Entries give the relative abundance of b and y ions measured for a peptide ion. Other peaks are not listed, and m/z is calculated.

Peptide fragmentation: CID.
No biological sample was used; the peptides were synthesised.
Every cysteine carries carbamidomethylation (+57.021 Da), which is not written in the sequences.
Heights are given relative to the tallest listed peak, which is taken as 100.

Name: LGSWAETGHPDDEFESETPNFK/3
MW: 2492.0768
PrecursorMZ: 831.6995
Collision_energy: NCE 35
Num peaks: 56
253.142 1 y4++
258.145 2 b3
294.181 1 y2
408.224 2 y3
411.703 3 y7++
444.224 5 b4
470.220 2 b9++
476.225 1 y8++
505.277 25 y4
515.261 7 b5
518.746 1 b10++
549.759 7 y9++
576.259 4 b11++
606.325 38 y5
614.280 1 y10++
633.773 5 b12++
644.304 6 b6
671.794 4 y11++
698.294 14 b13++
729.307 6 y12++
735.367 22 y6
745.352 4 b7
771.828 22 b14++
777.833 42 y13++
802.373 5 b8
822.399 67 y7
836.350 2 b15++
846.363 5 y14++
874.874 24 y15++
879.866 14 b16++
925.397 45 y16++
939.432 14 b9
944.387 22 b17++
951.442 36 y8
989.919 74 y17++
994.911 10 b18++
1025.437 100 y18++
1036.485 1 b10
1043.437 1 b19++
1098.510 12 y9
1100.459 2 b20++
1118.477 38 y19++
1151.512 1 b11
1161.993 31 y20++
1173.993 5 b21++
1190.504 32 y21++
1227.553 4 y10
1266.539 5 b12
1342.580 4 y11
1395.581 7 b13
1457.607 1 y12
1542.650 3 b14
1554.659 4 y13
1671.692 1 b15
1887.767 1 b17
1988.814 1 b18

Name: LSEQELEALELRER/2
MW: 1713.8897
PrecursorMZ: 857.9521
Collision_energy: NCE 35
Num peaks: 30
304.162 10 y2
330.166 2 b3
443.759 25 y7++
458.225 5 b4
460.263 5 y3
508.280 2 y8++
564.822 32 y9++
573.347 65 y4
587.267 15 b5
629.344 11 y10++
693.373 100 y11++
700.351 11 b6
702.389 13 y5
706.375 3 b12++
757.894 38 y12++
801.410 27 y13++
815.473 23 y6
829.394 15 b7
886.510 73 y7
900.431 14 b8
1013.515 8 b9
1015.553 13 y8
1128.637 15 y9
1142.558 14 b10
1255.642 2 b11
1257.680 5 y10
1385.738 1 y11
1411.743 16 b12
1514.781 2 y12
1540.785 60 b13

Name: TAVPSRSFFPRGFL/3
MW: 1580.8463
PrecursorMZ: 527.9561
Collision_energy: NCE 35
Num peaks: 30
173.092 4 b2
272.160 6 b3
295.176 1 y5++
306.677 1 b6++
336.192 1 y3
350.193 1 b7++
368.711 1 y6++
369.213 1 b4
423.727 1 b8++
442.245 1 y7++
456.245 1 b5
492.293 1 y4
497.261 1 b9++
545.788 1 b10++
563.811 1 y9++
589.346 1 y5
607.327 1 y10++
612.346 1 b6
623.838 1 b11++
652.349 1 b12++
655.854 100 y11++
699.378 1 b7
705.388 18 y12++
725.883 1 b13++
736.414 1 y6
740.907 1 y13++
846.447 1 b8
883.482 1 y7
970.515 1 y8
993.515 1 b9

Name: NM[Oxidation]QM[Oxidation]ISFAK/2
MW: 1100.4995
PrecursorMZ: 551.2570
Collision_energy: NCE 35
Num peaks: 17
218.150 14 y2
262.086 32 b2
356.689 1 y6++
365.218 30 y3
390.144 5 b3
420.718 2 y7++
452.250 75 y4
494.236 42 y8++
537.180 17 b4
565.334 27 y5
650.264 25 b5
712.370 31 y6
737.296 10 b6
840.428 100 y7
884.364 8 b7
955.401 13 b8
987.464 1 y8

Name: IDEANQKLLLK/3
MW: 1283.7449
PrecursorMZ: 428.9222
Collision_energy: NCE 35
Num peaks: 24
130.602 1 y2++
147.113 2 y1
187.144 1 y3++
229.118 25 b2
243.686 2 y4++
260.197 2 y2
307.734 1 y5++
358.161 2 b3
371.763 1 y6++
373.281 3 y3
429.198 1 b4
456.743 1 b8++
513.285 1 b9++
543.241 1 b5
569.827 2 b10++
586.338 100 y10++
614.460 2 y5
671.299 1 b6
742.519 1 y6
799.394 1 b7
856.561 1 y7
912.479 1 b8
927.599 1 y8
1025.563 2 b9

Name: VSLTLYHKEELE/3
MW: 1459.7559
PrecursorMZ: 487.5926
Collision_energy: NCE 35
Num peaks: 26
148.060 1 y1
187.108 7 b2
261.145 1 y2
300.192 1 b3
324.166 1 y5++
390.187 1 y3
392.695 1 y6++
401.239 1 b4
407.727 1 b7++
474.227 2 y7++
514.324 1 b5
519.230 1 y4
530.769 2 y8++
536.295 1 b9++
581.293 12 y9++
600.817 1 b10++
637.835 58 y10++
647.325 1 y5
657.359 5 b11++
677.387 1 b6
681.351 100 y11++
784.384 1 y6
814.446 1 b7
947.447 1 y7
1060.531 1 y8
1161.579 1 y9

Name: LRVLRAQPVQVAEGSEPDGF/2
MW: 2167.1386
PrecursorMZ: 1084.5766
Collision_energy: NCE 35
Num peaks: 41
338.135 1 y3
369.261 1 b3
435.187 2 y4
482.345 1 b4
564.230 1 y5
581.364 1 b10++
630.899 1 b11++
638.446 1 b5
666.417 2 b12++
708.284 1 y7
709.483 1 b6
730.938 13 b13++
759.449 1 b14++
802.965 2 b15++
837.326 2 y8
837.542 2 b7
867.487 24 b16++
900.450 1 y17++
908.363 1 y9
916.013 1 b17++
934.594 1 b8
973.526 100 b18++
1002.037 2 b19++
1007.432 1 y10
1028.035 1 y19++
1033.663 1 b9
1135.490 1 y11
1161.721 1 b10
1234.559 1 y12
1260.790 1 b11
1331.611 1 y13
1331.827 1 b12
1459.670 1 y14
1460.870 1 b13
1517.891 1 b14
1530.707 1 y15
1604.923 1 b15
1686.808 1 y16
1733.966 1 b16
1799.892 1 y17
1898.961 1 y18

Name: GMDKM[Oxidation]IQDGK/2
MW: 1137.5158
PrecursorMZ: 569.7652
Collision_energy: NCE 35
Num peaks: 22
189.069 3 b2
204.134 34 y2
290.117 1 b5++
304.096 2 b3
319.161 17 y3
354.173 1 y6++
410.688 1 b7++
418.221 33 y7++
432.191 7 b4
447.220 14 y4
468.202 1 b8++
475.734 33 y8++
541.254 4 y9++
560.304 100 y5
579.227 7 b5
692.311 14 b6
707.339 33 y6
820.369 16 b7
835.434 9 y7
935.396 73 b8
950.461 12 y8
992.418 7 b9

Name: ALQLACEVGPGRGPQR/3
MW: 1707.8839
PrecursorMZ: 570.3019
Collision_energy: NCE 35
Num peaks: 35
175.119 1 y1
185.128 4 b2
229.130 1 y4++
303.178 1 y2
307.180 1 y5++
313.187 14 b3
335.691 1 y6++
384.217 21 y7++
400.230 1 y3
412.728 21 y8++
426.271 8 b4
457.252 4 y4
462.262 6 y9++
497.308 10 b5
606.799 44 y11++
613.353 1 y5
626.827 4 b12++
642.317 67 y12++
655.338 1 b13++
657.339 2 b6
670.374 1 y6
698.859 100 y13++
762.889 92 y14++
767.427 1 y7
767.893 1 b15++
786.381 1 b7
819.431 1 y15++
824.449 1 y8
885.450 5 b8
923.517 1 y9
942.471 6 b9
1039.524 1 b10
1052.560 1 y10
1096.546 1 b11
1309.668 1 b13

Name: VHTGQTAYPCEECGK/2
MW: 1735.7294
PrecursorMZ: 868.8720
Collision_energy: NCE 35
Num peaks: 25
338.182 5 b3
364.165 5 y3
478.235 1 b9++
493.208 4 y4
523.262 7 b5
622.250 5 y5
624.310 5 b6
671.774 3 y11++
687.293 4 b12++
695.347 14 b7
782.281 3 y6
795.819 5 b14++
819.338 13 y14++
858.410 50 b8
879.333 100 y7
955.463 3 b9
1042.397 38 y8
1113.434 21 y9
1214.482 15 y10
1244.536 3 b11
1342.540 3 y11
1373.579 10 b12
1399.562 22 y12
1500.609 47 y13
1533.610 5 b13

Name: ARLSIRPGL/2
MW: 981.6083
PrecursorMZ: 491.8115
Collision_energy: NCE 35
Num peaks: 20
189.123 2 y2
228.146 22 b2
271.176 1 b5++
278.184 1 y5++
286.176 64 y3
341.230 10 b3
349.227 93 b6++
378.242 7 y7++
397.753 2 b7++
426.264 76 b8++
428.262 15 b4
442.277 26 y4
456.293 14 y8++
541.346 20 b5
555.361 13 y5
642.393 56 y6
697.447 13 b6
755.477 100 y7
794.500 1 b7
851.521 23 b8

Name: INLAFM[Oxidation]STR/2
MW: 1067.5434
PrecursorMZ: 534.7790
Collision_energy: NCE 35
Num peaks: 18
175.119 3 y1
228.134 51 b2
276.167 4 y2
329.155 2 y5++
341.218 32 b3
363.199 14 y3
412.255 22 b4
421.215 15 y7++
478.237 14 y8++
510.234 27 y4
559.324 7 b5
657.302 100 y5
706.359 7 b6
728.340 96 y6
793.391 2 b7
841.424 89 y7
894.439 3 b8
955.467 11 y8

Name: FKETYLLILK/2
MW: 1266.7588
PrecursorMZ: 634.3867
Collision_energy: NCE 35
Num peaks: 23
260.197 6 y2
276.171 21 b2
300.228 1 y5++
373.281 4 y3
381.760 1 y6++
405.213 14 b3
432.284 1 y7++
448.250 1 b7++
486.365 6 y4
504.792 1 b8++
506.261 4 b4
560.852 22 y9++
561.334 22 b9++
599.449 7 y5
669.324 3 b5
762.512 13 y6
782.408 4 b6
863.560 34 y7
895.492 7 b7
992.603 100 y8
1008.576 10 b8
1120.698 1 y9
1121.661 7 b9

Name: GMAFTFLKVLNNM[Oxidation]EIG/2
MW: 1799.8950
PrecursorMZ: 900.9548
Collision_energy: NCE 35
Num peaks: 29
260.106 1 b3
318.166 1 y3
407.175 2 b4
465.201 3 y4
498.273 1 b9++
508.222 2 b5
517.271 1 y9++
579.244 8 y5
647.347 1 y11++
655.291 5 b6
693.287 34 y6
742.375 7 b13++
768.375 16 b7
806.897 65 b14++
806.924 65 y14++
863.439 79 b15++
872.444 4 y15++
995.538 24 b9
1033.535 15 y9
1108.622 100 b10
1146.619 6 y10
1222.665 20 b11
1293.687 4 y11
1336.708 8 b12
1394.735 2 y12
1483.744 2 b13
1541.803 1 y13
1612.786 2 b14
1612.840 2 y14